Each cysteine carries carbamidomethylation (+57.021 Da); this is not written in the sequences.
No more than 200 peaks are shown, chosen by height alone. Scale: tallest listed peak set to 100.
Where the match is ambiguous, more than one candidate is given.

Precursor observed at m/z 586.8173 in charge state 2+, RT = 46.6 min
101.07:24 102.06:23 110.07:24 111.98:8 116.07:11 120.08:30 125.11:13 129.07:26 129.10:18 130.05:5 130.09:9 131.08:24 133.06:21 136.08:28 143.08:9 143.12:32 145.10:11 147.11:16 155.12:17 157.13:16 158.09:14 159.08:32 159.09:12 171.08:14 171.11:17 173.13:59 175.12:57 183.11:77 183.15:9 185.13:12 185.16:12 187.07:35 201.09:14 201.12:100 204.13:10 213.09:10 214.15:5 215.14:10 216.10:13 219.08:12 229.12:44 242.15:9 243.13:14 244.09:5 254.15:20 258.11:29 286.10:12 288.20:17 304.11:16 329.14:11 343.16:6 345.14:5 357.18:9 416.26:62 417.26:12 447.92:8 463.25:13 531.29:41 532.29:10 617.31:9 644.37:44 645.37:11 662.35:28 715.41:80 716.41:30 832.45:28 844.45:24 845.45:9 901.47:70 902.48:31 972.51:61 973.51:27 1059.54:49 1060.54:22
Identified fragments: y1 at 175.12, y2 at 288.20, y3 at 416.26, y4 at 531.29, y5 at 644.37, y6 at 715.41, y7 at 844.45, y8 at 901.47, y9 at 972.51, y10 at 1059.54, b2 at 201.12, y1-NH3 at 158.09, b2-H2O at 183.11, b3-H2O at 254.15, a2 at 173.13, AG internal at 129.07, SA-CO internal at 131.08, AL-CO internal at 157.13, SA internal at 159.08, AL internal at 185.13, GE internal at 187.07, EA internal at 201.09, QL-CO internal at 214.15, SAG internal at 216.10, LD internal at 229.12, QL internal at 242.15, DQ internal at 244.09, AGE internal at 258.11, AGEA internal at 329.14, SAGE internal at 345.14, LDQ internal at 357.18, imm Q at 101.07, imm E at 102.06, y3 isotope at 417.26, y4 isotope at 532.29, y5 isotope at 645.37, y6 isotope at 716.41, y7 isotope at 845.45, y8 isotope at 902.48, y9 isotope at 973.51, y10 isotope at 1060.54
First choice: LSAGEALDQLR, 99%
Mods: none
Formula: C49H85N15O18
Calculated monoisotopic mass: 1171.6197 Da
Mass error: +0.3 ppm
Explained intensity: 72%
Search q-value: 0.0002
Measured neutral mass: 1171.620 Da
Residues the ladder does not order: none

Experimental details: Sample: Synechococcus elongatus PCC 7942 = FACHB-805. Sample details: strain: PCC 7942; material: isolated thylakoid membranes; genotype: wild type; medium: BG11; treatment: growth light (40 µmol photons m-2 s-1); time: 14 days. The proteins were cleaved with trypsin. Measurements were performed with Q Exactive as the instrument.